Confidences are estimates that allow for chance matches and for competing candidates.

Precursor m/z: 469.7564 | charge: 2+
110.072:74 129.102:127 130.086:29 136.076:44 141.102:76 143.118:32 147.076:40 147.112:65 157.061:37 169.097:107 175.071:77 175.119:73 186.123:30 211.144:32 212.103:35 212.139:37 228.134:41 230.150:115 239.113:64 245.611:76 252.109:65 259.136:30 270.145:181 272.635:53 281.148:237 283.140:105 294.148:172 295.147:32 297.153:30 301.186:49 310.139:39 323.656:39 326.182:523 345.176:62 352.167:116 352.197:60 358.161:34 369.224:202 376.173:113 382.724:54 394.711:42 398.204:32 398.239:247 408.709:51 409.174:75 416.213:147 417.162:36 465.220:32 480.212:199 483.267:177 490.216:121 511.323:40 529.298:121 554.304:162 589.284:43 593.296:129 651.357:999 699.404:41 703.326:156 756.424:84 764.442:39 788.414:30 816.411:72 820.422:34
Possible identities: {"SSLPANPPR": "99%"}
Elemental formula: C40H67N13O13
Theoretical neutral mass: 937.4981 Da
Precursor error: +0.1 ppm
Share of listed intensity explained: 46%
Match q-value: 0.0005
From protein: Ribosomal protein l1 (A0A0F7SL31)
Position in protein: 14-22
Organism: Phaffia rhodozyma
Neutral mass: 937.498 Da
Residues whose order the peaks leave open: none
Marked peaks:
| m/z | ion |
|---|---|
| 141.102 | int(PA-CO) |
| 147.076 | a2 |
| 157.061 | b2-H2O |
| 169.097 | int(PA) |
| 175.071 | b2 |
| 175.119 | y1 |
| 211.144 | int(LP) |
| 212.103 | int(NP) |
| 270.145 | b3-H2O |
| 283.140 | int(PAN) |
| 326.182 | y6²⁺ |
| 352.197 | y3-NH3 |
| 369.224 | y3 |
| 382.724 | y7²⁺ |
| 483.267 | y4 |
| 554.304 | y5 |
| 651.357 | y6 |
| 764.442 | y7 |
Looks chimeric with: THHNVGGLLADM(ox)K, 3+, precursor 470.24. Ions: y1 147.112, b2 239.113, y2 294.148, b3 376.173, y3 409.174, y4 480.212, b4 490.216, b5 589.284, y5 593.296, b7 703.326, b8 816.411, y8 820.422

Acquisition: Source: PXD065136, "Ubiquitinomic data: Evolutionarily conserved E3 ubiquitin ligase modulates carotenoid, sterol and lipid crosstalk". The specimen is from Phaffia rhodozyma. The study asks how the E3 ubiquitin ligase PTR1 regulates carotenoid, sterol and lipid metabolism in the astaxanthin-producing yeast Xanthophyllomyces dendrorhous. Ubiquitinated peptides from wild-type strain CBS 6938 cells were compared with those from a PTR1-disrupted mutant. Peptides were produced with trypsin as the protease. Mass spectrometer Q Exactive HF-X, fragmentation HCD.